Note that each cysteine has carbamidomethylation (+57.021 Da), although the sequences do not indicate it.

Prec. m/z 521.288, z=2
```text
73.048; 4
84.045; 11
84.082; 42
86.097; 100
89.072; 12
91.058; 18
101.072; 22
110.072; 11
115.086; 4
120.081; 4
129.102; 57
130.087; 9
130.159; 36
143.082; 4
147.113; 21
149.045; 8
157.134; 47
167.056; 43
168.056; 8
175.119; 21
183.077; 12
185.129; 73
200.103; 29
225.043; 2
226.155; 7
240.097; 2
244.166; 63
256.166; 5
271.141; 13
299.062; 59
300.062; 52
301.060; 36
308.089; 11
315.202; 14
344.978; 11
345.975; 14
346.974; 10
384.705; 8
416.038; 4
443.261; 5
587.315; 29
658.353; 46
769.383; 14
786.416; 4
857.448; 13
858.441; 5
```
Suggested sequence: LAAQAGSGAAPK 0.99
Chemical formula: C44H76N14O15; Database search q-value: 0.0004; Source protein: ATP-dependent zinc metallopeptidase (LMXM_19_1590, E9ASB2); Location: 72-83; Taxon: Leishmania mexicana; Neutral mass: 1040.561 Da
Identified fragments:
  84.045 immonium Q-NH3
  84.082 immonium K-NH3
  86.097 immonium L/I
  101.072 immonium Q
  115.086 internal AA-CO
  129.102 y1-H2O
  130.087 y1-NH3
  143.082 internal AA
  147.113 y1
  157.134 a2
  185.129 b2
  200.103 internal AQ
  226.155 y2-H2O
  244.166 y2
  256.166 b3
  271.141 internal AAQ
  315.202 y3
  384.705 y9-H2O^2
  443.261 y5
  587.315 y7
  658.353 y8
  769.383 y9-NH3
  786.416 y9
  857.448 y10

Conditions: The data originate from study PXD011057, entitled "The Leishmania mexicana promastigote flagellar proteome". Sample: Leishmania mexicana MHOM/GT/2001/U1103. Experimental condition: run type: fraction series; time: promastigote stage; material: deflagellated cell bodies; extract: detergent-soluble (1% octylglucoside supernatant); fraction: gel slice 3. Digestion of the proteins employed trypsin. Data acquired on Q Exactive.